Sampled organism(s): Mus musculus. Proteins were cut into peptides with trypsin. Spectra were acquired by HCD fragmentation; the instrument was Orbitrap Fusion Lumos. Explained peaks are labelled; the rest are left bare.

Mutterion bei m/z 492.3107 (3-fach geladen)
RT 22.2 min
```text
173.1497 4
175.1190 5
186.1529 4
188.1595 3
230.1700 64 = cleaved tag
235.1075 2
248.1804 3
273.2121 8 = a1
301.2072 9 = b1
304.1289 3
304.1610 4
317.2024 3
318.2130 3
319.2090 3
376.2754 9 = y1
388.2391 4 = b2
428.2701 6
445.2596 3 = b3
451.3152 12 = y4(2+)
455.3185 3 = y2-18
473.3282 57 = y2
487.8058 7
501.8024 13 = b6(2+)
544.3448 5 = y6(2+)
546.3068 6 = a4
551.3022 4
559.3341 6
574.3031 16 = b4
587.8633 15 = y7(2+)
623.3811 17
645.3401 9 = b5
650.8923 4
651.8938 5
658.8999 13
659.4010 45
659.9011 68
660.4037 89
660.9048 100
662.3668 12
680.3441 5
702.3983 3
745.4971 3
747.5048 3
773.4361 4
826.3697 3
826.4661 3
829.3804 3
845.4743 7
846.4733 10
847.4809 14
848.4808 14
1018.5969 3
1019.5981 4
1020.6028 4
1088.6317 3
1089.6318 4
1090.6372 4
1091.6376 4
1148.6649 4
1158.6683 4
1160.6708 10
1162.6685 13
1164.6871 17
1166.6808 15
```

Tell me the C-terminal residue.
K = lysine.

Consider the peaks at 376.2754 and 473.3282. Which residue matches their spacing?
The gap is 97.0528, which matches proline (P), residue mass 97.0528.

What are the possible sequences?
[TMT6plex]-ASGEAK[TMT6plex]PK[TMT6plex], probability 0.99